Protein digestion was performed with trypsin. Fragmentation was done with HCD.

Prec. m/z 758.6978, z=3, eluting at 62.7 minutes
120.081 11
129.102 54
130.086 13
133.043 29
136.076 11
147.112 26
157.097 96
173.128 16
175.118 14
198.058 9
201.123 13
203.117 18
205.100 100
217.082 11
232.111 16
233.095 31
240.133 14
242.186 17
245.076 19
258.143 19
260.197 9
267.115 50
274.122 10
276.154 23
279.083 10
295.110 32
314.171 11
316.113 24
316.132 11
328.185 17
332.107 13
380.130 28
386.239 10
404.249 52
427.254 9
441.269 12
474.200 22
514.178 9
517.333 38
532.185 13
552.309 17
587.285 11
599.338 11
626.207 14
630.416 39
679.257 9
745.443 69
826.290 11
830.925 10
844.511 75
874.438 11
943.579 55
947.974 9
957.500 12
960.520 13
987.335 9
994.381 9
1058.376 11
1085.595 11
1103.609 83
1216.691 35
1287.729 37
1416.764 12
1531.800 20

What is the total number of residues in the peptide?
19 residues long.

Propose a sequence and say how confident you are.
#1 TMM(+15.99)FSEDEALC(+57.02)VVDLLKEK	98%

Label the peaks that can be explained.
a2 at 205.10, y9 at 1103.61, y7 at 844.51, y6 at 745.44, y8 at 943.58, y1-H2O at 129.10, y3 at 404.25, M(+15.99)F-CO internal at 267.12, y5 at 630.42, y4 at 517.33, y11 at 1287.73, y10 at 1216.69, M(+15.99)F internal at 295.11, b2 at 233.10, imm C(cam) at 133.04, b3 at 380.13, y1 at 147.11, DEA internal at 316.11, y2 at 276.15, EALC(+57.02) internal at 474.20, y13 at 1531.80, ED internal at 245.08, y2-H2O at 258.14, y9^2+ at 552.31, LK internal at 242.19, VDL internal at 328.19, y1-NH3 at 130.09, SED internal at 332.11, VDLL internal at 441.27, y12 at 1416.76, imm F at 120.08, b3-CH4SO at 316.13, y9-H2O at 1085.60, b9 at 1058.38, SE internal at 217.08, EAL internal at 314.17, y15^2+ at 874.44, MM(+15.99) internal at 279.08, LC(+57.02) internal at 274.12, y14^2+ at 830.93, y3-H2O at 386.24, y16^2+ at 947.97, VVDL internal at 427.25, b9-CH4SO at 994.38, b8 at 987.34

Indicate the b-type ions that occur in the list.
b2, b3, b8 and b9.

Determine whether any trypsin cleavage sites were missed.
1, namely after K17.

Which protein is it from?
Kinectin (KTN1, Q86UP2), residues 293 to 311.

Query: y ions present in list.
y1, y2, y3, y4, y5, y6, y7, y8, y9, y10, y11, y12, y13, y14, y15 and y16.